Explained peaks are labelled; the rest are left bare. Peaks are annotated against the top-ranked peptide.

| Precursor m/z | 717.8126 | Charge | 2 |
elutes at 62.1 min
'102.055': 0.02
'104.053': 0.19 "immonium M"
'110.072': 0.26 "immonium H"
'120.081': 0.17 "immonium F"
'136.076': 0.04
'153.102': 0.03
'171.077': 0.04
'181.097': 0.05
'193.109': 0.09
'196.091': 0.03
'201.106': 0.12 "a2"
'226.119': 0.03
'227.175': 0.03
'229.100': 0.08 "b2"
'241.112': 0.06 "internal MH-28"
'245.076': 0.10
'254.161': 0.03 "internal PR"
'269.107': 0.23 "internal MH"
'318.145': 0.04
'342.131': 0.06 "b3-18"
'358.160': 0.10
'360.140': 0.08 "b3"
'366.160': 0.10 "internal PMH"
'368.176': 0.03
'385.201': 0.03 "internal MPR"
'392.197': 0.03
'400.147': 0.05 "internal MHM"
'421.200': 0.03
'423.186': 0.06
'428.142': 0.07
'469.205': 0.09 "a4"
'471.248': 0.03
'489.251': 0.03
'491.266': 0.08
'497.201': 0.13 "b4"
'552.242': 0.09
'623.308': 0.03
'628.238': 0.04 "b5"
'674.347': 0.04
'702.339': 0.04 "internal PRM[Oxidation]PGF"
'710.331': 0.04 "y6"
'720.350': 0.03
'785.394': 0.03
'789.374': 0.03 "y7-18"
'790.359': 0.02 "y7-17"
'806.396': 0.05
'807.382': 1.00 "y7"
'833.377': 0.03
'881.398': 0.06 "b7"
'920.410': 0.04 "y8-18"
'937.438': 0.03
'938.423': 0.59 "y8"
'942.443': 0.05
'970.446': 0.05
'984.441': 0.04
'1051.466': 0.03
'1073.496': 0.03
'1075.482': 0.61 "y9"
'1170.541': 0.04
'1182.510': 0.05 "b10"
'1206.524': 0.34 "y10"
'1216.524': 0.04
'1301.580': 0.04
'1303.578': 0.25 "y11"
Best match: MPMHMPRM[Oxidation]PGFS
ID confidence: probable, 90%
Runners-up: MPMHMPRMP[Oxidation]GFS (unlikely, 5%)
Too few site-determining ions to place the modification firmly.
Modifications: oxidation on M8
Mass error: +2.1 ppm
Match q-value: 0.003
Order not fixed by the main ion series: M8-G10, F11-S12

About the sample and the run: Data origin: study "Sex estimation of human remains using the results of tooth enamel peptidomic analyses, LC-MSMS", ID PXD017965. Species sampled: Homo sapiens. Sample details: material: tooth enamel (archaeological remains). Digestion: none; peptides measured without protease treatment. For these measurements the instrument was Q Exactive.